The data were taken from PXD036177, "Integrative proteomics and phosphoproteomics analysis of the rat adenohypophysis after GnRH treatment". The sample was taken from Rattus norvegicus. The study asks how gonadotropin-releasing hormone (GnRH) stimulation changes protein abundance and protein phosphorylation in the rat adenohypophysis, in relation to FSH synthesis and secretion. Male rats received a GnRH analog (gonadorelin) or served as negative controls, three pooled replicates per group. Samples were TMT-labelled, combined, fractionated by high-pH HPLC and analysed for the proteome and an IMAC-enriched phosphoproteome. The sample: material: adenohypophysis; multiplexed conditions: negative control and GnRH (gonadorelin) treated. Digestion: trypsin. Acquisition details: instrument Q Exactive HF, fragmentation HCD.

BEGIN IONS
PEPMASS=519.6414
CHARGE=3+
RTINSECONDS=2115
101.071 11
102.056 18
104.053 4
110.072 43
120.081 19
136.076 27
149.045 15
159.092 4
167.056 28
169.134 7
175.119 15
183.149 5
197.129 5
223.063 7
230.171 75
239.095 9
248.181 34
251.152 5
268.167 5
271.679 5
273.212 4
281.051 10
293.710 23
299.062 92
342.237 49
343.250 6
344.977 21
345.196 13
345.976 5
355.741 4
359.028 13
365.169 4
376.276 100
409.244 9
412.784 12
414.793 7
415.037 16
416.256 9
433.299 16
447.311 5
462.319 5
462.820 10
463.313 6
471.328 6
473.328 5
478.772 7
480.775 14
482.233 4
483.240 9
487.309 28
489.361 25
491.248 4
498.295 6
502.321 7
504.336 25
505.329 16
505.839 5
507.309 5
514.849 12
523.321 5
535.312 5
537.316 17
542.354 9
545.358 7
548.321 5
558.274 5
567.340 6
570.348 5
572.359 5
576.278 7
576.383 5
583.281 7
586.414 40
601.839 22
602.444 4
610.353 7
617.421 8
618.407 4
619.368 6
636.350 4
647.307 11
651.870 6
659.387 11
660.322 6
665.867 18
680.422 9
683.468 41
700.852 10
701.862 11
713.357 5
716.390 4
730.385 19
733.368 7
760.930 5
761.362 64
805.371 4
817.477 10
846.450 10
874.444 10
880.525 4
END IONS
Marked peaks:
ion	m/z
y1	376.28
y2	489.36
y3	586.41
y3(2+)	293.71
y4	683.47
y4(2+)	342.24
b1	345.20
b4	576.28
b6	761.36
b7	874.44
b4-18	558.27
a6	733.37
a7	846.45
whole tag	230.17
Match: [TMT6plex]-N[Deamidated]GSSANIPPLK[TMT6plex]
Reliability: confident
Modified residues: a TMT 6/10/11-plex tag on the N-terminus, deamidation on N1 and a TMT 6/10/11-plex tag on K11 | Molecular formula: C63[13C]8H119N15[15N]2O21 | Mass error: +3.1 ppm | Matched intensity: 33% | Protein match: Clustered mitochondria protein homolog (Cluh, A0A0U1RRV5) | Neutral mass: 1555.902 Da | Residues the ladder does not order: G2-S4, A5-N6